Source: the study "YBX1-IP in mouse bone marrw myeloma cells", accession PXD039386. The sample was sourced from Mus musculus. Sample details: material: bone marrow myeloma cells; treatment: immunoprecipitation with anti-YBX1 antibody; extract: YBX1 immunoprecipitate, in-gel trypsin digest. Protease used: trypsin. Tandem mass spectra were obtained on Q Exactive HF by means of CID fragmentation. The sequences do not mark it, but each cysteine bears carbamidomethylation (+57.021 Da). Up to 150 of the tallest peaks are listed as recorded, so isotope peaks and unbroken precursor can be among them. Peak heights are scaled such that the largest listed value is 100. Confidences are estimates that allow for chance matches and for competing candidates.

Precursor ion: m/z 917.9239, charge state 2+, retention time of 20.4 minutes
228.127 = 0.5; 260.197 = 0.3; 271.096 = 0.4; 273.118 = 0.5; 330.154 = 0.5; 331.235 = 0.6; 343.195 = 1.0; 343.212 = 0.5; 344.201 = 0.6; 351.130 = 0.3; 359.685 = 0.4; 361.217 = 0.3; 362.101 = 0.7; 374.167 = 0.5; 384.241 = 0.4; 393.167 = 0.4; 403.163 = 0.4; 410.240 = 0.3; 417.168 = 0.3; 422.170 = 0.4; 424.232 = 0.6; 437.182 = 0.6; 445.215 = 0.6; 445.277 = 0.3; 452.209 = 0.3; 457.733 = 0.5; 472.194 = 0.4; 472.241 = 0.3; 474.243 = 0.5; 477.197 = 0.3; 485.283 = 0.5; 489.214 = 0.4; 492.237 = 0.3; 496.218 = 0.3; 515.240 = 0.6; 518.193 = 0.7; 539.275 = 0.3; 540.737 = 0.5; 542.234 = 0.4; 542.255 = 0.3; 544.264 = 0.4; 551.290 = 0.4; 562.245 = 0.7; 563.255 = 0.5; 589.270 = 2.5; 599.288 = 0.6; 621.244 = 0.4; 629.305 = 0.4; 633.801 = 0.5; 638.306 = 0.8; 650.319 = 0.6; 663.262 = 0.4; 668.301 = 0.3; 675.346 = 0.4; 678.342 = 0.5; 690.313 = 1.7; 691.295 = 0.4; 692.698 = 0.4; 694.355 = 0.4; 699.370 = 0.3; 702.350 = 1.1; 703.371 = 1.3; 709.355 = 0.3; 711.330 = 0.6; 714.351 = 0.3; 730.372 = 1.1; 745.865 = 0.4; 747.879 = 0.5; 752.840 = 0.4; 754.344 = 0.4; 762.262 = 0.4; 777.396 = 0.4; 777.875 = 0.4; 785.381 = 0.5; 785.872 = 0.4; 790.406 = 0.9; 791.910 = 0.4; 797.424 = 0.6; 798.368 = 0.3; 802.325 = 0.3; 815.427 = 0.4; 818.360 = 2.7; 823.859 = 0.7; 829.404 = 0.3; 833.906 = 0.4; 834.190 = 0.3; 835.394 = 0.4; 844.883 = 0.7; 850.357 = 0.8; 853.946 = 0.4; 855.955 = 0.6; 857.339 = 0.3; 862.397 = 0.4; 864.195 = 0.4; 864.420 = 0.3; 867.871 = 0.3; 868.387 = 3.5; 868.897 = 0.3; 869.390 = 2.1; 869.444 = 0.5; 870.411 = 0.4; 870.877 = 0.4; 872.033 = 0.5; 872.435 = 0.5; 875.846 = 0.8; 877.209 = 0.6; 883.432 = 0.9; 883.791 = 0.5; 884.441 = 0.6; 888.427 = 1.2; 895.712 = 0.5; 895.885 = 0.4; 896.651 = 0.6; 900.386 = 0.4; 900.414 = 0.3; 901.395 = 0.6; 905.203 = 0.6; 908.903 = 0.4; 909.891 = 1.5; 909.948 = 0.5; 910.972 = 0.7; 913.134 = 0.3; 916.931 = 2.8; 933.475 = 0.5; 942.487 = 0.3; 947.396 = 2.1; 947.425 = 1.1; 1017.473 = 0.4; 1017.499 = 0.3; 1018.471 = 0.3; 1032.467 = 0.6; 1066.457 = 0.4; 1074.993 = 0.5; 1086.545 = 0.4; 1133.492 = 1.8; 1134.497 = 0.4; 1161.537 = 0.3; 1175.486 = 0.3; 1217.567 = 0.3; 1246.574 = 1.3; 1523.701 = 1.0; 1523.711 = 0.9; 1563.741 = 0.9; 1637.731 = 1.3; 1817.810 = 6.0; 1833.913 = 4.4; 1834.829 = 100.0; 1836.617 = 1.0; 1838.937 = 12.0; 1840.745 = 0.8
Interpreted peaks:
562.245 → y4
690.313 → y5
818.360 → y6
947.396 → y7
1133.492 → y8
1246.574 → y9
868.387 → y13++
343.195 → b3
474.243 → b4
589.270 → b5
702.350 → b6
888.427 → b7
1017.473 → b8
870.411 → b7-H2O
908.903 → prec-H2O++
1834.829 → prec
868.897 → y13++ isotope
1018.471 → b8 isotope
1134.497 → y8 isotope
Peptide call: VKDMDLWEQQEEER
ID confidence: 0.90
Alternative assignments: -
Modified residues: none
Calculated monoisotopic mass: 1833.8203 Da
Error: +7.0 ppm
Cleavages seen: 9 of 13
Species: Mus musculus
Precursor neutral mass: 1833.833 Da
Order not fixed by the main ion series: K2-D3, E11-R14